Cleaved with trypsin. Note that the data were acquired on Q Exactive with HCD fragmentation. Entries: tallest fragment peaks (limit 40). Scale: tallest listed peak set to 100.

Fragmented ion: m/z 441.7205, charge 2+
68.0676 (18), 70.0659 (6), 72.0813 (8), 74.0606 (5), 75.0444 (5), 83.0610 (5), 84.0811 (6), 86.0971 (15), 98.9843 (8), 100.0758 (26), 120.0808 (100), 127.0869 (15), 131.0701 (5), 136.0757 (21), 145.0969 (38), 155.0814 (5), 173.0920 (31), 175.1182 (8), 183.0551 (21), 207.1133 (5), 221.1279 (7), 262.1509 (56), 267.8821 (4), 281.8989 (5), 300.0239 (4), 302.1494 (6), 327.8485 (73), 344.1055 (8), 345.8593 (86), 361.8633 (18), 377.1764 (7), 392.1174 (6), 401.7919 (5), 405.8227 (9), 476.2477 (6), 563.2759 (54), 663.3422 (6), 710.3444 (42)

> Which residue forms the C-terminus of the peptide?
Arginine, i.e. R.

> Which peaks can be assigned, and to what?
72.0813 -> Imm-V | 74.0606 -> Imm-T | 120.0808 -> Imm-F | 145.0969 -> a2 | 155.0814 -> b2-H2O | 173.0920 -> b2 | 175.1182 -> y1 | 262.1509 -> y2 | 302.1494 -> b3-H2O | 377.1764 -> y3 | 476.2477 -> y4 | 563.2759 -> y5 | 710.3444 -> y6

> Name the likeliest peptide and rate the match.
* ATFSVDSR, secure

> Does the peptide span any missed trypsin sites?
No missed sites.